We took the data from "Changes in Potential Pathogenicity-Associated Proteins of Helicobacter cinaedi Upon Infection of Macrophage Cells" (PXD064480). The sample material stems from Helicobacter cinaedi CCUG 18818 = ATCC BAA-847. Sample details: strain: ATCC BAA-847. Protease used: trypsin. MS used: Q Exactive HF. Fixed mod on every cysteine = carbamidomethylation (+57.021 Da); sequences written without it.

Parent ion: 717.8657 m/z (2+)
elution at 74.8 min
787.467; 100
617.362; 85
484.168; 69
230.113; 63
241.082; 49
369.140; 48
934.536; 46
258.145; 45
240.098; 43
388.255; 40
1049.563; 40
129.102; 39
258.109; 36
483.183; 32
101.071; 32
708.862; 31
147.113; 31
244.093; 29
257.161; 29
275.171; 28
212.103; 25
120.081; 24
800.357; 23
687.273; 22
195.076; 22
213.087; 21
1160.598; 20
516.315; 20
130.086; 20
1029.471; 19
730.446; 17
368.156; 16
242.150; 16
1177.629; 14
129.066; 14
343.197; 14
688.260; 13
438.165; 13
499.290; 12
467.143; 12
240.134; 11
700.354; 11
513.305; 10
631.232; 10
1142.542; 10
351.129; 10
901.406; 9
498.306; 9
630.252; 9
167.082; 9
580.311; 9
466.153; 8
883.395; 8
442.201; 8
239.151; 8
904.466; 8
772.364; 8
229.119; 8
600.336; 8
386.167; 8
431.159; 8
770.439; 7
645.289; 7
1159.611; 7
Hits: {"QEQDFGITQLQK": "99%"}
Monoisotopic mass: 1433.7151 Da
Intensity explained: 84%
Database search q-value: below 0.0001
Neutral mass: 1433.717 Da
Stretches of unproven order: Q1-E2
Matched peaks:
mz,ion
147.113,y1+
275.171,y2+
388.255,y3+
516.315,y4+
617.362,y5+
730.446,y6+
787.467,y7+
934.536,y8+
1049.563,y9+
1177.629,y10+
258.109,b2+
386.167,b3+
129.102,y1-H2O+
130.086,y1-NH3+
257.161,y2-H2O+
258.145,y2-NH3+
498.306,y4-H2O+
499.290,y4-NH3+
600.336,y5-NH3+
770.439,y7-NH3+
1159.611,y10-H2O+
1160.598,y10-NH3+
580.311,y10-H2O++
240.098,b2-H2O+
241.082,b2-NH3+
368.156,b3-H2O+
369.140,b3-NH3+
483.183,b4-H2O+
484.168,b4-NH3+
630.252,b5-H2O+
631.232,b5-NH3+
687.273,b6-H2O+
688.260,b6-NH3+
800.357,b7-H2O+
901.406,b8-H2O+
1029.471,b9-H2O+
1142.542,b10-H2O+
101.071,a1+
230.113,a2+
708.862,p-H2O++
242.150,QL internal
244.093,QD internal
343.197,ITQ internal
120.081,immonium F